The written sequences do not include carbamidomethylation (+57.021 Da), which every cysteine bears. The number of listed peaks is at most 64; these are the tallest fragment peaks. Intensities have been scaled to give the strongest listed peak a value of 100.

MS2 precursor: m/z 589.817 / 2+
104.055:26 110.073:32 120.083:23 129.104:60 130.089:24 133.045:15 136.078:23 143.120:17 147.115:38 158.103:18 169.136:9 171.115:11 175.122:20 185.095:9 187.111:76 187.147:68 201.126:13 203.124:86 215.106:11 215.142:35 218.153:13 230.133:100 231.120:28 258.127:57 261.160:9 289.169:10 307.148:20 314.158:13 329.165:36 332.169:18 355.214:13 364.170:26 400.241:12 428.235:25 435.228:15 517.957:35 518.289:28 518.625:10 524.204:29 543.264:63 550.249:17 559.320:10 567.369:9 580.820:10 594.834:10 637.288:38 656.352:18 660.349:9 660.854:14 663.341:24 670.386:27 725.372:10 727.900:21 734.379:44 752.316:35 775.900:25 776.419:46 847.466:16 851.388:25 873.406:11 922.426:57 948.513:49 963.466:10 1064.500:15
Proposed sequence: MVTLAIDSSNK 99%
Modified residues: none | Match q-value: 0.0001 | Species: Brochothrix thermosphacta | Order not fixed by the main ion series: M1-V2, I6-D7
Identified fragments:
104.055 26 imm(M)
110.073 32 unassigned
120.083 23 unassigned
129.104 60 y1-H2O
130.089 24 y1-NH3
133.045 15 unassigned
136.078 23 unassigned
143.120 17 unassigned
147.115 38 y1
158.103 18 unassigned
169.136 9 unassigned
171.115 11 unassigned
175.122 20 unassigned
185.095 9 unassigned
187.111 76 unassigned
187.147 68 unassigned
201.126 13 unassigned
203.124 86 a2
215.106 11 unassigned
215.142 35 unassigned
218.153 13 unassigned
230.133 100 unassigned
231.120 28 b2
258.127 57 unassigned
261.160 9 y2
289.169 10 unassigned
307.148 20 unassigned
314.158 13 b3-H2O
329.165 36 unassigned
332.169 18 b3
355.214 13 unassigned
364.170 26 unassigned
400.241 12 unassigned
428.235 25 unassigned
435.228 15 y4
517.957 35 unassigned
518.289 28 unassigned
518.625 10 unassigned
524.204 29 unassigned
543.264 63 unassigned
550.249 17 unassigned
559.320 10 unassigned
567.369 9 unassigned
580.820 10 unassigned
594.834 10 unassigned
637.288 38 unassigned
656.352 18 unassigned
660.349 9 unassigned
660.854 14 unassigned
663.341 24 y6
670.386 27 unassigned
725.372 10 unassigned
727.900 21 unassigned
734.379 44 y7
752.316 35 unassigned
775.900 25 unassigned
776.419 46 unassigned
847.466 16 y8
851.388 25 unassigned
873.406 11 unassigned
922.426 57 unassigned
948.513 49 y9
963.466 10 unassigned
1064.500 15 unassigned

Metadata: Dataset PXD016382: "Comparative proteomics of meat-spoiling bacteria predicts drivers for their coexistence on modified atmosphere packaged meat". Sample conditions: material: bacterial cells; medium: meat simulation medium; time: exponential growth phase. Peptides were produced with trypsin as the protease. Spectra were acquired by HCD fragmentation; the instrument was Q Exactive HF-X.